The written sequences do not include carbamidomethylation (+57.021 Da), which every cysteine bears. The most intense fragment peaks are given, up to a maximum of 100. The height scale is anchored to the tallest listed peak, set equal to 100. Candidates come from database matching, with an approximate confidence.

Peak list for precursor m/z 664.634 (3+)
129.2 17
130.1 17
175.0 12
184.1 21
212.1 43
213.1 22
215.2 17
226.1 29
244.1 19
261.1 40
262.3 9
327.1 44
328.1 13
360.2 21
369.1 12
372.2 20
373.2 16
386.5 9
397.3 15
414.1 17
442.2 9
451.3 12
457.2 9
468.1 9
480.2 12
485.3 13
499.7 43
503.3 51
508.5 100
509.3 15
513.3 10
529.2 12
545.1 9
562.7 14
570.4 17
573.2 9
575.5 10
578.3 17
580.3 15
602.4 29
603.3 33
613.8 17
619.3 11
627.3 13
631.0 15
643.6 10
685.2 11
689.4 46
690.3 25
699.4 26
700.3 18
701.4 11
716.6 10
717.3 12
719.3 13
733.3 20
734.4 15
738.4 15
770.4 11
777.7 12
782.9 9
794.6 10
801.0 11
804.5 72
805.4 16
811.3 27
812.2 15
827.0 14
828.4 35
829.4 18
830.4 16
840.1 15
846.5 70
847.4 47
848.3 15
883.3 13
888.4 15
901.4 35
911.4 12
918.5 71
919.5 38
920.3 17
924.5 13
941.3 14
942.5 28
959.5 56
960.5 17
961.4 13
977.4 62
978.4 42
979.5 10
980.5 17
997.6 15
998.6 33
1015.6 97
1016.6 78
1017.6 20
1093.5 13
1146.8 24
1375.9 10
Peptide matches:
- ENDKTEEMPNDSVLENK (firm)
Modified residues: none; Formula: C80H130N22O35S; Calculated mass: 1990.8790 Da; Matched intensity: 41%; Bond coverage: 9 of 16; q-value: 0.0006; From protein: Nuclear autoantigenic sperm protein (NASP, P49321); Residues: 486-502; Organism: Homo sapiens; Precursor neutral mass: 1990.880 Da
Annotation: 508.5 is y9++, 1015.6 is y9, 1016.6 is y9 isotope, 804.5 is y7, 918.5 is y8, 846.5 is b7, 977.4 is b8, 503.3 is y4, 847.4 is b7 isotope, 689.4 is y6, 978.4 is b8 isotope, 261.1 is y2, 919.5 is y8 isotope, 828.4 is b7-H2O, 602.4 is y5, 690.3 is y6 isotope, 805.4 is y7 isotope, 485.3 is y4-H2O, 717.3 is b6

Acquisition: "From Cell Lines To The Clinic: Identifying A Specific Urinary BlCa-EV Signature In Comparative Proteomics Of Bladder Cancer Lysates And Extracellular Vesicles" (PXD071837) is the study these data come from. Species: Homo sapiens. The proteins had been digested by trypsin. Fragmentation by HCD; spectra measured on Orbitrap Eclipse. Fragment tolerance: 0.5 m/z.